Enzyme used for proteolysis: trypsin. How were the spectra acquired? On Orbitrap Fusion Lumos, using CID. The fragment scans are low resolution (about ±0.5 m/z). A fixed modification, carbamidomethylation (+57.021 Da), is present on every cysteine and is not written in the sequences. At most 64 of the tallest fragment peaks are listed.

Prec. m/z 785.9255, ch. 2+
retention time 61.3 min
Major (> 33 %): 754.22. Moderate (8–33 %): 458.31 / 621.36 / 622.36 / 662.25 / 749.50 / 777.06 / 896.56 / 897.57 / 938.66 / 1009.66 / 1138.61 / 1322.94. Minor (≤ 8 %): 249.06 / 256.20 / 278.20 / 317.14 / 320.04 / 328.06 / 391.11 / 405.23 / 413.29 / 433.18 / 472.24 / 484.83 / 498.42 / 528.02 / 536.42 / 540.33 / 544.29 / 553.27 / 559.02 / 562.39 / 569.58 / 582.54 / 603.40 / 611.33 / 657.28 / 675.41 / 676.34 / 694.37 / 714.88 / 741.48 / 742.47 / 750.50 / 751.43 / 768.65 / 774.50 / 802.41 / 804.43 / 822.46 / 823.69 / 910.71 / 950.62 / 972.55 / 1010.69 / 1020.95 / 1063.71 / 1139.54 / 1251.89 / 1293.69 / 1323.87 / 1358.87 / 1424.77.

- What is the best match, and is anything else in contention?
  TM(+15.99)ALELFKPFVMK
Estimated confidence: very high, 99%

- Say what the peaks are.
  278.20 is y(2), 621.36 is y(5), 749.50 is y(6), 896.56 is y(7), 1009.66 is y(8), 1138.61 is y(9), 1251.89 is y(10), 1322.94 is y(11), 662.25 is y(11)^2, 249.06 is b(2), 320.04 is b(3), 433.18 is b(4), 562.39 is b(5), 675.41 is b(6), 822.46 is b(7), 950.62 is b(8), 1293.69 is b(11), 1424.77 is b(12), 603.40 is y(5)-H2O, 544.29 is b(5)-H2O, 804.43 is b(7)-H2O, 405.23 is a(4), 777.06 is precursor-H2O^2, 622.36 is y(5) 13C, 750.50 is y(6) 13C, 897.57 is y(7) 13C, 1010.69 is y(8) 13C, 1139.54 is y(9) 13C, 1323.87 is y(11) 13C

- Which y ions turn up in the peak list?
  y2, y5, y6, y7, y8, y9, y10 and y11.

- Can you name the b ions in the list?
  b2, b3, b4, b5, b6, b7, b8, b11 and b12.